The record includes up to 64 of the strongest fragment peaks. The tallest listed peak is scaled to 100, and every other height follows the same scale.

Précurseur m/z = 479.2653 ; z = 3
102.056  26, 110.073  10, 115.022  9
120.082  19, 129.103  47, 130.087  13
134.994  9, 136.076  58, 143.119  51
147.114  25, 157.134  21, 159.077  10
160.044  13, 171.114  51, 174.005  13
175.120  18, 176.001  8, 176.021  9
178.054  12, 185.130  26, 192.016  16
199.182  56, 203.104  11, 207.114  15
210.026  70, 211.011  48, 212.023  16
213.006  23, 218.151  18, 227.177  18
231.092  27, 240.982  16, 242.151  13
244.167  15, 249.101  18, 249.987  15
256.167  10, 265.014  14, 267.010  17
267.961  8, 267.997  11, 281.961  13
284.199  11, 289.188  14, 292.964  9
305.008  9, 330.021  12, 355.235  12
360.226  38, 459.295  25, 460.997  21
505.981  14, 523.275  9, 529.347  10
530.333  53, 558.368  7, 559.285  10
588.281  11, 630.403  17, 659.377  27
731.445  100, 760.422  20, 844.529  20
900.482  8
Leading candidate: VALAYGTTEAVAAAK
Chance of being right: 99%
PTMs: none
Calculated mass: 1434.7718 Da
Share of listed intensity explained: 38%
Bond coverage: 11 of 14
Precursor neutral mass: 1434.774 Da
Order taken from the database: V1-A2, Y5-T7
Peak identities: 147.114 (y1) | 218.151 (y2) | 289.188 (y3) | 360.226 (y4) | 459.295 (y5) | 530.333 (y6) | 659.377 (y7) | 760.422 (y8) | 171.114 (b2) | 284.199 (b3) | 355.235 (b4) | 129.103 (y1-18) | 130.087 (y1-17) | 900.482 (y10-18) | 143.119 (a2) | 242.151 (internal-AVA) | 256.167 (internal-ALA) | 102.056 (imm. E) | 136.076 (imm. Y)

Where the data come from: Protein cleavage by trypsin. Which instrument? Q Exactive.